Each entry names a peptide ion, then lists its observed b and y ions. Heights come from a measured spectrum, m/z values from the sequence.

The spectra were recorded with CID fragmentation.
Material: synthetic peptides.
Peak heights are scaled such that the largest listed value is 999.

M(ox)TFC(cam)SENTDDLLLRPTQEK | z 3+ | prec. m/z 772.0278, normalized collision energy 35
> 249.090 : 40 (b2)
> 396.159 : 50 (b3)
> 492.795 : 20 (y8(2+))
> 505.262 : 50 (y4)
> 549.338 : 60 (y9(2+))
> 556.189 : 30 (b4)
> 602.314 : 50 (y5)
> 606.851 : 60 (y10(2+))
> 664.364 : 50 (y11(2+))
> 714.888 : 80 (y12(2+))
> 758.416 : 40 (y6)
> 836.431 : 120 (y14(2+))
> 856.885 : 10 (b14(2+))
> 871.500 : 90 (y7)
> 879.947 : 699 (y15(2+))
> 905.411 : 30 (b15(2+))
> 955.935 : 20 (b16(2+))
> 959.962 : 999 (y16(2+))
> 984.584 : 30 (y8)
> 1033.497 : 919 (y17(2+))
> 1084.485 : 140 (b18(2+))
> 1097.668 : 20 (y9)
> 1212.695 : 20 (y10)

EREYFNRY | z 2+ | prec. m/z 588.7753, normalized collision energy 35
> 286.151 : 46 (b2)
> 338.182 : 23 (y2)
> 415.194 : 35 (b3)
> 452.225 : 70 (y3)
> 498.238 : 465 (b7(2+))
> 524.254 : 999 (y7(2+))
> 578.257 : 23 (b4)
> 599.294 : 116 (y4)
> 725.325 : 58 (b5)
> 762.357 : 139 (y5)
> 839.368 : 58 (b6)
> 891.400 : 151 (y6)

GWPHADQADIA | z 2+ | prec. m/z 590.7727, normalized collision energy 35
> 203.139 : 30 (y2)
> 244.108 : 60 (b2)
> 318.166 : 10 (y3)
> 389.203 : 20 (y4)
> 420.696 : 20 (y8(2+))
> 469.222 : 40 (y9(2+))
> 478.220 : 30 (b4)
> 489.707 : 170 (b9(2+))
> 517.262 : 30 (y5)
> 546.249 : 999 (b10(2+))
> 549.257 : 40 (b5)
> 562.262 : 80 (y10(2+))
> 632.289 : 10 (y6)
> 664.284 : 30 (b6)
> 703.326 : 20 (y7)
> 792.342 : 50 (b7)
> 863.379 : 70 (b8)
> 937.437 : 100 (y9)
> 978.406 : 280 (b9)